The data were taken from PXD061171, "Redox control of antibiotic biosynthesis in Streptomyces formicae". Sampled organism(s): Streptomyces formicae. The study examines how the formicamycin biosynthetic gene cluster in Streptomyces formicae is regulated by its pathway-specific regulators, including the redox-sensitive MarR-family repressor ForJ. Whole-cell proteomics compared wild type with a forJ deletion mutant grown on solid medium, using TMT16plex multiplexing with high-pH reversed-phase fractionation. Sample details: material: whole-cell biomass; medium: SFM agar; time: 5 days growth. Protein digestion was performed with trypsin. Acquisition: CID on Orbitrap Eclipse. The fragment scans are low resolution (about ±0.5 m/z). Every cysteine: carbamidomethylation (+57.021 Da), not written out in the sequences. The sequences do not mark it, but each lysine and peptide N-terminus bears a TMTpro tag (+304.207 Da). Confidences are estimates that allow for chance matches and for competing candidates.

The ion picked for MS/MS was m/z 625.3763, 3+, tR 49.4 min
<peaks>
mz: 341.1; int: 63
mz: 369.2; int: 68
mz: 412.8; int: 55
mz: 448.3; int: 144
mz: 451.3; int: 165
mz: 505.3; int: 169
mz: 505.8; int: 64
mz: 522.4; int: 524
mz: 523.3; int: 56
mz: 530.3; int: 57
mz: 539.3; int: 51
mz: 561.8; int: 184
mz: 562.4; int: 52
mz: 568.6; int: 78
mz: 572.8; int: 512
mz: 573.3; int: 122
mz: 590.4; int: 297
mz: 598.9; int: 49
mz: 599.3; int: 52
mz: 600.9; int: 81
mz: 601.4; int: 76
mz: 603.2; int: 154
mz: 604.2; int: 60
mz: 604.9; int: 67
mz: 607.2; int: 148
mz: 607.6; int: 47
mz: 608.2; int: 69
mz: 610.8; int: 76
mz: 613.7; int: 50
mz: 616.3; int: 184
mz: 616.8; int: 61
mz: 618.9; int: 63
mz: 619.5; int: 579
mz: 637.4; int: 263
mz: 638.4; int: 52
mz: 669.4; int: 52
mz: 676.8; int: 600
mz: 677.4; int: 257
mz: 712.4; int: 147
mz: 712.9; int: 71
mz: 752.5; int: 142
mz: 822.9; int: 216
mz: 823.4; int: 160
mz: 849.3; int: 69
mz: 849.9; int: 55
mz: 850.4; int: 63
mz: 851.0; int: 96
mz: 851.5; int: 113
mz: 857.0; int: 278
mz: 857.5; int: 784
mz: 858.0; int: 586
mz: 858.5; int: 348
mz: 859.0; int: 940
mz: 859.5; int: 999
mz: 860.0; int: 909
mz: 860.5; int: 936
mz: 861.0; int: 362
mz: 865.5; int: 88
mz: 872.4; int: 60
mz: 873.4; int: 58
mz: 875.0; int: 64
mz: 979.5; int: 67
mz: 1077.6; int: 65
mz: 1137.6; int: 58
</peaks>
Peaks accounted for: y1 = 451.3, y2 = 522.4, y3 = 637.4, y4 = 752.5, y5 = 865.5, y6 = 979.5, y8 = 1137.6, b2^2+ = 412.8, b3^2+ = 448.3, b5^2+ = 561.8, b7^2+ = 676.8, b8^2+ = 712.4, b4^2+ or y2-17 = 505.3, y2 M+1 = 523.3, y3 M+1 = 638.4
Sequences that fit:
1) KSANLDDAK - 99%
Elemental formula: C63[13C]21H143N15[15N]6O25 | Calculated mass: 1873.1091 Da | Bond coverage: 8 of 8 | Species: Streptomyces formicae | Residues the ladder does not order: none